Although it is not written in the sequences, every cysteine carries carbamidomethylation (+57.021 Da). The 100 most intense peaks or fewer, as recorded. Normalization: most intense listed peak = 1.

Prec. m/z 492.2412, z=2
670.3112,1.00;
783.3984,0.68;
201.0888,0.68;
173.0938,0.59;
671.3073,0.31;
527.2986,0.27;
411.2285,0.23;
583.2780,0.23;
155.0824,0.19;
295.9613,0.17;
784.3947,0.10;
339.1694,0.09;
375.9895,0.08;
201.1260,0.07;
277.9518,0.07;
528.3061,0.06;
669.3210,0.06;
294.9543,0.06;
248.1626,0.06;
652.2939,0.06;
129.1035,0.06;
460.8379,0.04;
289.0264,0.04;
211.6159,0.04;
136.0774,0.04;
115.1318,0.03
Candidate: AEISGN(deam)YTK - firm, 99%
Mods: deamidation on N6
Formula: C42H66N10O17
Theoretical neutral mass: 982.4607 Da
Backbone bonds with an ion: 5 of 8
From protein: NudC domain-containing protein 2 (NUDCD2, Q8WVJ2)
Residues: 139-147
Species: Homo sapiens
Measured neutral mass: 982.468 Da
Order not shown by the fragments: A1-E2, G5-N6, T8-K9
Fragment ions:
| m/z | ion |
|---|---|
| 670.3112 | y6 |
| 783.3984 | y7 |
| 201.0888 | b2 |
| 173.0938 | a2 |
| 411.2285 | y3 |
| 583.2780 | y5 |
| 784.3947 | y7 isotope |
| 201.1260 | IS internal |
| 248.1626 | y2 |
| 652.2939 | y6-H2O |
| 129.1035 | y1-H2O |
| 136.0774 | imm Y |

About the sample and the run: Organism of origin: Homo sapiens. Fragmentation | HCD.